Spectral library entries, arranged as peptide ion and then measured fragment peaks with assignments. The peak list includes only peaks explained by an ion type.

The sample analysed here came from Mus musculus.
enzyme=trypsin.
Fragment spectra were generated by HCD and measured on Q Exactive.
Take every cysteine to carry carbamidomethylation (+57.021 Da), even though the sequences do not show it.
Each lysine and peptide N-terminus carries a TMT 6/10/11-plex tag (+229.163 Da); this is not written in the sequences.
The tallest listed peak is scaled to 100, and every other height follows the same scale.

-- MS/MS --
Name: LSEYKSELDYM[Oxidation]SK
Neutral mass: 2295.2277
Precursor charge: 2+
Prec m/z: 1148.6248
Mass;int;ion
230.171;100;tag ion
315.260;11;a1
343.255;18;b1
376.276;22;y1
430.286;10;b2
445.298;1;y2-H2O
463.308;23;y2
531.336;3;a3
541.320;1;b3-H2O
546.346;13;y3-CH4SO
559.330;16;b3
648.367;2;b7^2+
648.866;2;b7^2+ 13C
694.398;5;a4
709.409;46;y4-CH4SO
722.389;5;b4
762.423;13;b9^2+
773.407;5;y4
824.439;7;y5-CH4SO
937.521;7;y6-CH4SO
1051.652;4;a5
1066.559;5;y7-CH4SO
1079.651;7;b5
1116.623;40;precursor-CH4SO^2+
1117.125;62;precursor-CH4SO^2+ 13C
1153.594;7;y8-CH4SO
1166.682;1;b6
1267.724;4;a7
1295.715;4;b7
1408.801;4;b8
1523.835;13;b9
1524.840;14;b9 13C
1686.888;2;b10
Estimated confidence: almost certain

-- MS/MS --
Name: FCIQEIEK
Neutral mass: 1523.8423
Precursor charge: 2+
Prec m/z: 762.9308
Mass;int;ion
102.056;1;imm. E
120.081;5;imm. F
230.171;100;tag ion
258.109;1;internal-QE
349.244;11;a1
376.276;41;y1
377.239;20;b1
402.179;1;internal-CIQ
487.308;4;y2-H2O
505.319;15;y2
509.275;12;a2
537.270;26;b2
618.404;10;y3
622.359;8;a3
650.355;10;b3
729.432;3;y4-H2O
747.446;7;y4
750.420;1;a4
754.419;1;precursor-NH3^2+
778.414;11;b4
858.479;4;y5-NH3
875.508;5;y5
879.460;5;a5
907.456;20;b5
988.588;5;y6
992.543;1;a6
1020.539;6;b6
1148.616;3;y7
1149.586;5;b7
Estimated confidence: almost certain

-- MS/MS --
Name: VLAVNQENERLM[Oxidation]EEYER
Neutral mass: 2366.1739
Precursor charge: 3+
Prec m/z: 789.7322
Mass;int;ion
101.072;4;imm. Q
102.055;6;imm. E
112.088;9;imm. R-NH3
136.076;15;imm. Y
157.109;4;y1-H2O
158.093;14;y1-NH3
175.119;73;y1
185.129;4;internal-LA
214.119;4;internal-VN
226.082;5;internal-EN-H2O
230.171;100;tag ion
243.109;5;internal-NQ
244.093;3;internal-EN
265.118;5;internal-EY-CO
284.197;3;internal-LAV
287.135;6;y2-NH3
293.114;6;internal-EY
301.244;36;a1
304.162;5;y2
329.239;54;b1
414.328;4;a2
442.323;39;b2
450.199;5;y3-NH3
467.226;31;y3
485.366;4;a3
513.361;67;b3
578.258;5;y4-H2O
584.434;5;a4
596.269;17;y4
612.429;39;b4
691.884;11;b10^2+
707.302;5;y5-H2O
725.308;7;y5
726.472;16;b5
748.427;3;b11^2+
768.399;62;precursor-CH4SO^3+
808.349;16;y6-CH4SO
854.533;6;b6
921.433;16;y7-CH4SO
983.572;7;b7
1226.661;3;b9
1227.663;3;b9 13C
Estimated confidence: almost certain